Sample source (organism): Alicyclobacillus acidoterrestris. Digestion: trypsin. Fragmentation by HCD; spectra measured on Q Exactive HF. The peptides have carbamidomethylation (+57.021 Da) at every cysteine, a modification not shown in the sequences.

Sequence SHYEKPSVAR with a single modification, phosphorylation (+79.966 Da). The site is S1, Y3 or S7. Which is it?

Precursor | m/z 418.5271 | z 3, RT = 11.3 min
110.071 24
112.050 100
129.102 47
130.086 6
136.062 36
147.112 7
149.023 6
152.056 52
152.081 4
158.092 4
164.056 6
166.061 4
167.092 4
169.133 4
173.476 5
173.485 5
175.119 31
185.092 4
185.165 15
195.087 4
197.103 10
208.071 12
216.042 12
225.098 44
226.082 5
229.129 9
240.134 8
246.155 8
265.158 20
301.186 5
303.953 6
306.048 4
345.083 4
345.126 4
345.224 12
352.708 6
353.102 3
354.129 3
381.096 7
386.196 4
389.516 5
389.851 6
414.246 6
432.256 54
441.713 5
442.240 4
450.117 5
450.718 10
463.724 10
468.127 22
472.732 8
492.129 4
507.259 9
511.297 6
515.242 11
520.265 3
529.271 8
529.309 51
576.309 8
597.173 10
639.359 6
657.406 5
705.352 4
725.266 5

The signal assigned to b2 at 225.098 and y8^2+ at 515.242 is compatible with Y3 and not with S1. Checked against y4 at 432.256, b3 at 468.127 and y5 at 529.309: Y3 fits, no fit for S7. The residue carrying it is Y3: SHY[Phospho]EKPSVAR.

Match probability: 99%
Peak annotations: {"110.071": "imm. H", "158.092": "y1-17", "175.119": "y1", "185.092": "int. PS", "197.103": "a2", "216.042": "imm. Y(ph)", "225.098": "b2", "229.129": "y2-17", "246.155": "y2", "265.158": "y5^2+", "345.224": "y3", "353.102": "int. HY[Phospho]-28", "354.129": "b5-18^2+", "381.096": "int. HY[Phospho]", "389.516": "y9^3+", "389.851": "y9^3+ M+1", "414.246": "y4-18", "432.256": "y4", "450.117": "b3-18", "468.127": "b3", "511.297": "y5-18", "515.242": "y8^2+", "529.309": "y5", "597.173": "b4", "657.406": "y6", "725.266": "b5"}